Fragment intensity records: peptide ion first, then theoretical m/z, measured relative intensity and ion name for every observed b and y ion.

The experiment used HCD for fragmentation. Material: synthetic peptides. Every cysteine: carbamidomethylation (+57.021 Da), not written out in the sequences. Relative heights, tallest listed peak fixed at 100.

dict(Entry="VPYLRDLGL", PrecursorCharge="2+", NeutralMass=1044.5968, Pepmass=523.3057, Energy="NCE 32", mass_to_charge=[473.771, 849.483, 946.536, 686.420, 573.336, 189.123, 197.128, 132.102, 417.234, 914.509, 744.404, 857.488, 360.192, 372.706], int=[100, 63, 37, 34, 9, 7, 7, 5, 3, 3, 2, 2, 1, 1], ion=["y8²⁺", "y7", "y8", "y6", "y5", "y2", "b2", "y1", "y4", "b8", "b6", "b7", "b3", "b6²⁺"])

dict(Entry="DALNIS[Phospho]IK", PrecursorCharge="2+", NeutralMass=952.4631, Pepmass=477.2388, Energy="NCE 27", mass_to_charge=[654.322, 187.071, 767.406, 427.195, 300.155, 147.113, 384.207, 260.197, 540.279, 414.198], int=[100, 96, 82, 28, 25, 22, 20, 18, 15, 10], ion=["y5", "b2", "y6", "y3", "b3", "y1", "y6²⁺", "y2", "y4", "b4"])

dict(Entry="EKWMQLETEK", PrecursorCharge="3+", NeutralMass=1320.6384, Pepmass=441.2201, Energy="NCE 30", mass_to_charge=[506.246, 377.203, 619.330, 147.113, 258.145, 276.155, 575.265, 288.136, 444.224, 747.388, 703.323, 310.169, 596.805, 878.429, 189.105], int=[100, 93, 84, 51, 37, 26, 15, 11, 10, 10, 6, 5, 2, 2, 1], ion=["y4", "y3", "y5", "y1", "b2", "y2", "b4", "b4²⁺", "b3", "y6", "b5", "y5²⁺", "y9²⁺", "y7", "y3²⁺"])

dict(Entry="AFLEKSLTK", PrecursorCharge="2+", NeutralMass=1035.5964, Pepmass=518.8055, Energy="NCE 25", mass_to_charge=[409.753, 219.113, 818.498, 483.287, 705.414, 576.372, 147.113, 332.197, 448.277, 248.160, 461.239, 890.498, 789.451, 361.245, 589.334, 676.366, 965.567, 353.211], int=[100, 80, 72, 64, 46, 25, 22, 18, 16, 13, 9, 8, 4, 3, 2, 2, 2, 1], ion=["y7²⁺", "b2", "y7", "y8²⁺", "y6", "y5", "y1", "b3", "y4", "y2", "b4", "b8", "b7", "y3", "b5", "b6", "y8", "y6²⁺"])

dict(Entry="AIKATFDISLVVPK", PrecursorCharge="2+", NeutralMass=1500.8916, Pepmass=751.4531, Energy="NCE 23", mass_to_charge=[659.392, 244.166, 1189.683, 1258.741, 1118.646, 343.234, 384.261, 1159.672, 1017.598, 870.529, 485.308, 755.503, 313.223, 642.419, 747.404, 1317.778, 632.377, 860.488, 580.340, 1060.604, 185.128, 442.302, 715.935, 530.805, 555.386, 947.520, 147.113, 629.874], int=[100, 73, 47, 47, 37, 26, 24, 23, 19, 14, 11, 10, 9, 8, 8, 8, 7, 6, 5, 5, 4, 4, 4, 2, 2, 2, 1, 1], ion=["y12²⁺", "y2", "y11", "b12", "y10", "y3", "b4", "b11", "y9", "y8", "b5", "y7", "b3", "y6", "b7", "y12", "b6", "b8", "b11²⁺", "b10", "b2", "y4", "y13²⁺", "b10²⁺", "y5", "b9", "y1", "b12²⁺"])

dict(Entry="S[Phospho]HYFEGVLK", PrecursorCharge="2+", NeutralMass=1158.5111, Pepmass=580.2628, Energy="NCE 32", mass_to_charge=[147.113, 260.197, 855.461, 692.398, 305.065, 416.287, 496.764, 801.260, 545.329, 468.128, 900.329, 359.265, 615.196, 744.239], int=[100, 67, 65, 50, 28, 22, 14, 13, 12, 11, 9, 4, 4, 3], ion=["y1", "y2", "y7", "y6", "b2", "y4", "y8²⁺", "b6", "y5", "b3", "b7", "y3", "b4", "b5"])

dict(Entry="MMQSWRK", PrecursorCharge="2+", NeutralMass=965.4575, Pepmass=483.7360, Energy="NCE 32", mass_to_charge=[704.384, 576.325, 835.424, 418.216, 263.088, 489.293, 352.696, 303.214, 391.147, 147.113, 820.359], int=[100, 57, 47, 27, 14, 10, 8, 4, 4, 3, 2], ion=["y5", "y4", "y6", "y6²⁺", "b2", "y3", "y5²⁺", "y2", "b3", "y1", "b6"])

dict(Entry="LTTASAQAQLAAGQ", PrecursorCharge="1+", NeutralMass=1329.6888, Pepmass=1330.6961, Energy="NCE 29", mass_to_charge=[872.447, 985.531, 744.389, 673.352, 1056.568, 587.315, 1127.605, 658.352, 545.293, 346.172, 786.410, 1184.627, 275.135, 204.098, 387.224], int=[100, 85, 76, 53, 47, 32, 32, 30, 25, 20, 17, 15, 13, 9, 7], ion=["b9", "b10", "b8", "b7", "b11", "y6", "b12", "y7", "b6", "y4", "y8", "b13", "y3", "y2", "b4"])

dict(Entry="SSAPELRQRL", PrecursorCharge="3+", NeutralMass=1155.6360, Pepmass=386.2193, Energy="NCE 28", mass_to_charge=[491.793, 456.275, 535.309, 343.227, 175.071, 286.685, 407.748, 416.262, 288.203], int=[100, 93, 66, 19, 11, 4, 4, 2, 1], ion=["y8²⁺", "y7²⁺", "y9²⁺", "y5²⁺", "b2", "y4²⁺", "y6²⁺", "y3", "y2"])